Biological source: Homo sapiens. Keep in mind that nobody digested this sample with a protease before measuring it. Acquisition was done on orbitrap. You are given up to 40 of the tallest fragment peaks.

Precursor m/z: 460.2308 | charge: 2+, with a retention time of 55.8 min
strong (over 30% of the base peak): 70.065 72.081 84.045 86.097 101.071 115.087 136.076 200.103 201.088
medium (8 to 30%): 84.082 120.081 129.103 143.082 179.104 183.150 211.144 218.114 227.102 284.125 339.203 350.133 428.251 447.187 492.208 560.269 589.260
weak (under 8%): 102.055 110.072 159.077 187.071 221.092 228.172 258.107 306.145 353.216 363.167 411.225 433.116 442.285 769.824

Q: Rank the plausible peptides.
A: AAYGEPLQA
Reliability: 99%
Other candidates: -

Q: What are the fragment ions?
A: imm. P = 70.07, imm. E-H2O = 84.05, imm. L/I = 86.10, imm. Q = 101.07, imm. E = 102.06, a2 = 115.09, imm. Y = 136.08, b2 = 143.08, GE-CO internal = 159.08, PL-CO internal = 183.15, GE internal = 187.07, y2-H2O = 200.10, y2-NH3 = 201.09, PL internal = 211.14, y2 = 218.11, YG internal = 221.09, EP internal = 227.10, GEP internal = 284.13, b3 = 306.15, PLQ internal = 339.20, YGE internal = 350.13, b4 = 363.17, y4-NH3 = 411.23, y4 = 428.25, YGEP internal = 447.19, b5 = 492.21, b6 = 589.26

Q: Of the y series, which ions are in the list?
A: y2 and y4.